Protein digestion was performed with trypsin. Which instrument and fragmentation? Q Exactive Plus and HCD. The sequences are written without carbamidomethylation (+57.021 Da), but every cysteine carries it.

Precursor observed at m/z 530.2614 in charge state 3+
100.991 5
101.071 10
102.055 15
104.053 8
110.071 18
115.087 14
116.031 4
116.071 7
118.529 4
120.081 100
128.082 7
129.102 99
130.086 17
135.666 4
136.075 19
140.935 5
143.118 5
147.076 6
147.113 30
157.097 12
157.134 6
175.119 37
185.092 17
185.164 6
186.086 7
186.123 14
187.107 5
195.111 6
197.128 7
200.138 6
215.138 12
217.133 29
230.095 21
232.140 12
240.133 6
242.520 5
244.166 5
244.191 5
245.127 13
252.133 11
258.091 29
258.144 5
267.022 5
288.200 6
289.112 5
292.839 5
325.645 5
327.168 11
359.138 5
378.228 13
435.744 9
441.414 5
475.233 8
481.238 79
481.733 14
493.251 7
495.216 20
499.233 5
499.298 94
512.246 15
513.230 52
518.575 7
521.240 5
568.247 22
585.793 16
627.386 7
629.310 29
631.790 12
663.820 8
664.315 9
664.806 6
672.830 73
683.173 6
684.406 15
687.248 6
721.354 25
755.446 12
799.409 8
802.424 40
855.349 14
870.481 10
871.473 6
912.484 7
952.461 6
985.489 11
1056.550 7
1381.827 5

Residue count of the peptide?
Peptide length = 15 residues.

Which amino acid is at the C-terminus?
Arginine, i.e. R.

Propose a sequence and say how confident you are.
* FPSSNADDAGKPNIR (firm, 99%)

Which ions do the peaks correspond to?
175.119: y1+
288.200: y2+
499.298: y4+
627.386: y5+
684.406: y6+
755.446: y7+
378.228: y7++
870.481: y8+
435.744: y8++
985.489: y9+
493.251: y9++
1056.550: y10+
585.793: y11++
629.310: y12++
672.830: y13++
721.354: y14++
481.238: y14+++
245.127: b2+
663.820: y13-H2O++
664.315: y13-NH3++
217.133: a2+
289.112: SSN internal
120.081: imm F